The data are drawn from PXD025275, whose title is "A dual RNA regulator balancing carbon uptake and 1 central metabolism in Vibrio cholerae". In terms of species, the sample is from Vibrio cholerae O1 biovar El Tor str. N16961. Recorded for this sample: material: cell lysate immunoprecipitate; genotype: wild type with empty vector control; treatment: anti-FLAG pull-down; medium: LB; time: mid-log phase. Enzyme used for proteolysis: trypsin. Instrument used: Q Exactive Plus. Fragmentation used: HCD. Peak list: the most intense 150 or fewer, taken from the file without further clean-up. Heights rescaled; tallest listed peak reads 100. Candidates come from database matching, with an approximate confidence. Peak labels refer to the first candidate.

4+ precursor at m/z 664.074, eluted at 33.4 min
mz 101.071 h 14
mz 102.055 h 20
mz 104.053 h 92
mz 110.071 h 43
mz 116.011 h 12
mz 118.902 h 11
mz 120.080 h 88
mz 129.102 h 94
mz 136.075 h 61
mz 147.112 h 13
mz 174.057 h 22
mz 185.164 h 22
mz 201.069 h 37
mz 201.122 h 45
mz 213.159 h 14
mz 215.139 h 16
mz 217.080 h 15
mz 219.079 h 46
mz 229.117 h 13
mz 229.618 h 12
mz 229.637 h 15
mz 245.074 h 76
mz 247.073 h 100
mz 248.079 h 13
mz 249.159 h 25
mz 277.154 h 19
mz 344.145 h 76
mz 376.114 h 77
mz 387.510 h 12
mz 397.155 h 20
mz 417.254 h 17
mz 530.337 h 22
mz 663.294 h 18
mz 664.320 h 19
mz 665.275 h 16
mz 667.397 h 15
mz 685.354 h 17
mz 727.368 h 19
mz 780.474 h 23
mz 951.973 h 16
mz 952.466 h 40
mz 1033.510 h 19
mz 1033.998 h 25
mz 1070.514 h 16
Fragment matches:
102.055	imm(E)
104.053	imm(M)
110.071	imm(H)
120.080	imm(F)
129.102	y1-H2O
136.075	imm(Y)
147.112	y1
185.164	internal VI-CO
201.122	internal EV-CO
213.159	internal VI
217.080	internal DE-CO
219.079	a2
229.117	internal EV
245.074	internal DE
247.073	b2
248.079	b2 13C
249.159	internal IY-CO
277.154	internal IY
344.145	internal DEV
376.114	b3
417.254	y3
530.337	y4
667.397	y5
685.354	y12²⁺
780.474	y6
951.973	y16²⁺
1033.510	y17²⁺
Proposed peptide: MDEVIYEEFKGTGNMELHLNRK 0.90
Modifications: none; Formula: C115H181N31O37S2; Calculated monoisotopic mass: 2652.2676 Da; Matched intensity: 77%; Cleavages seen: 10 of 21; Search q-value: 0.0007; Protein match: Transcription termination factor Rho (rho, Q9KV50); Taxon: Vibrio cholerae; Neutral mass: 2652.267 Da; Residues the ladder does not order: M1-D2, V4-I5, E7-K10, G11-E16, N20-R21